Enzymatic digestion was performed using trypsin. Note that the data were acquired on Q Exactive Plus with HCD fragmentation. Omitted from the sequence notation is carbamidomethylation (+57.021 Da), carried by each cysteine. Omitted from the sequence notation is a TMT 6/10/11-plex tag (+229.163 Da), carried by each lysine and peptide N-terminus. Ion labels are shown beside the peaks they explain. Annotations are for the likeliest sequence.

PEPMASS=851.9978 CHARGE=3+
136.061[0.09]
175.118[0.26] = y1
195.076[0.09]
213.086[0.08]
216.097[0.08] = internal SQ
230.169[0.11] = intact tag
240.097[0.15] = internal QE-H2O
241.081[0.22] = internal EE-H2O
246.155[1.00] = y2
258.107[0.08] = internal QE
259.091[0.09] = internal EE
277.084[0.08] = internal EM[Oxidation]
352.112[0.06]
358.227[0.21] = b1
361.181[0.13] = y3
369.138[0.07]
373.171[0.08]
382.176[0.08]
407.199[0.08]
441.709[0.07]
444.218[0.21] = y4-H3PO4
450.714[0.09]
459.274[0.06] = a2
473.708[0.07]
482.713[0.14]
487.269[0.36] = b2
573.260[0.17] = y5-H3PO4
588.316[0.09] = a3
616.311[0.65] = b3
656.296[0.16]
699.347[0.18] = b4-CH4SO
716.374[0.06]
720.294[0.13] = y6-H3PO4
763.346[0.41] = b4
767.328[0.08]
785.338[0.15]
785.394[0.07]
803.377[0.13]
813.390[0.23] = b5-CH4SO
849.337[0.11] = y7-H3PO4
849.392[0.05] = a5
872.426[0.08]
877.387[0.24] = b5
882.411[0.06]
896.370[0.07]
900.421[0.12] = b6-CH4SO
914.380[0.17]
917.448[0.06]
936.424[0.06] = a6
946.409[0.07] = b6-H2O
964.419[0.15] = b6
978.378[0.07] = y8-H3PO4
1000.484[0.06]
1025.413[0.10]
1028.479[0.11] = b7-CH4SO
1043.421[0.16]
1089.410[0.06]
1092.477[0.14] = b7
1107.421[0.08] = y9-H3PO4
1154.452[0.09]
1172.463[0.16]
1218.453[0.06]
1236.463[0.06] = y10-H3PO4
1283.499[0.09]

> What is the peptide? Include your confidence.
QEEM[Oxidation]NSQQEEEEM[Oxidation]ET[Phospho]DAR
Confidence in the match: near certain

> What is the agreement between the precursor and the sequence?
The m/z should be 851.9980 in theory, so the error is -0.3 ppm.

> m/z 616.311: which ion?
The ion b3 accounts for m/z 616.311: the first 3 residues (QEE), charge 1+.